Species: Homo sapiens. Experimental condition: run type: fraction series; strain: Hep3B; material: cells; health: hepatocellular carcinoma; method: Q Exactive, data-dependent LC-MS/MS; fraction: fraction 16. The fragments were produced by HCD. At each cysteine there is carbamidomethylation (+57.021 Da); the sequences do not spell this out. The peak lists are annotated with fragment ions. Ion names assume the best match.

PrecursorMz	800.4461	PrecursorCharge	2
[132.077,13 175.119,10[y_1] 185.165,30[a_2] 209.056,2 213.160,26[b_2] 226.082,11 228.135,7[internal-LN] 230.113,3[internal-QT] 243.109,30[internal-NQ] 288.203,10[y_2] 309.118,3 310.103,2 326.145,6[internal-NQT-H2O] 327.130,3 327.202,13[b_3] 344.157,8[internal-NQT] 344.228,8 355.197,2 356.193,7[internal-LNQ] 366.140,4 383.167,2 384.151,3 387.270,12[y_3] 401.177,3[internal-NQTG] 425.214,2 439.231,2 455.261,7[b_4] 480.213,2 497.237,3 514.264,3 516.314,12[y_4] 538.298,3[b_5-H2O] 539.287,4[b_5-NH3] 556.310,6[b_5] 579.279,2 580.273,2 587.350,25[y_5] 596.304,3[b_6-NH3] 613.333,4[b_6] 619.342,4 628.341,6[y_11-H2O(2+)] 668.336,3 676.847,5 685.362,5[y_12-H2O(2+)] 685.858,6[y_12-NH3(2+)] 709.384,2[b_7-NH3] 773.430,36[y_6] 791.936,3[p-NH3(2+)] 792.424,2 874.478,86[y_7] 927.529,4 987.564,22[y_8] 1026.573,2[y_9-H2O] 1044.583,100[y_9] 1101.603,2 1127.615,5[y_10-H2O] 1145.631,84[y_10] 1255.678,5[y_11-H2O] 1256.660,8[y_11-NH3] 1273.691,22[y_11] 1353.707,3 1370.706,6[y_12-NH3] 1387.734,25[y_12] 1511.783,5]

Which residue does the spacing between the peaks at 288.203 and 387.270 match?
Observed difference: 99.067. Matching residue: valine (V). Residue mass: 99.068.

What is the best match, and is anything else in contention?
1. VLNQTGITWAEVLR - 99%

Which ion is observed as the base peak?
m/z 1044.583 corresponds to y_9, i.e. the last 9 residues (GITWAEVLR), charge 1+.

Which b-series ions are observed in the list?
b2, b3, b4, b5 and b6.

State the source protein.
Tubulin-specific chaperone E (TBCE, Q15813), residues 210 to 223.

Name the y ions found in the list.
y1, y2, y3, y4, y5, y6, y7, y8, y9, y10, y11 and y12.